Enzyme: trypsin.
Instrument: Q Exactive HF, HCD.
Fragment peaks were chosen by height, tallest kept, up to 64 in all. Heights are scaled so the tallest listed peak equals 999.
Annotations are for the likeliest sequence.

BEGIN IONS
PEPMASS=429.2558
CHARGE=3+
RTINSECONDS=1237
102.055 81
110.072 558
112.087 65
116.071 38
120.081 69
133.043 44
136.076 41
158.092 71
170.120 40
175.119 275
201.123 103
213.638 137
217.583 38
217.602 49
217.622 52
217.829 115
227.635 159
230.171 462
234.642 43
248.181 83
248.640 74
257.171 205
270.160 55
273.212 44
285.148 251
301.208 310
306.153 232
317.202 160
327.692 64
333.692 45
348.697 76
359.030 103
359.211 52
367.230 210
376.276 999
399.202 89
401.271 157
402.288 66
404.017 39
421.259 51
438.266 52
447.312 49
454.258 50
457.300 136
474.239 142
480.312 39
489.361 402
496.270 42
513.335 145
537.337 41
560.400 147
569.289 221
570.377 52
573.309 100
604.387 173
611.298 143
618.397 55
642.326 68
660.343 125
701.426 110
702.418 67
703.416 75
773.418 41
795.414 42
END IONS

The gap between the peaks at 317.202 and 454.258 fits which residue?
Taking the difference yields 137.056, in agreement with histidine (H), residue mass 137.059.

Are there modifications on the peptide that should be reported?
Yes, list a TMT 6/10/11-plex tag on the N-terminus and a TMT 6/10/11-plex tag on K7.

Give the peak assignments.
110.072 imm(H); 227.635 b2²⁺; 230.171 tag ion; 285.148 b3²⁺; 317.202 b1; 376.276 y1; 399.202 b5²⁺; 454.258 b2; 489.361 y2; 569.289 b3; 604.387 y3

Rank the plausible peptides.
1) (tmt)-SHDIDLK(tmt) 0.99

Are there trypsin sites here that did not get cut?
Missed cleavages: none.

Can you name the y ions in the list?
y1, y2 and y3.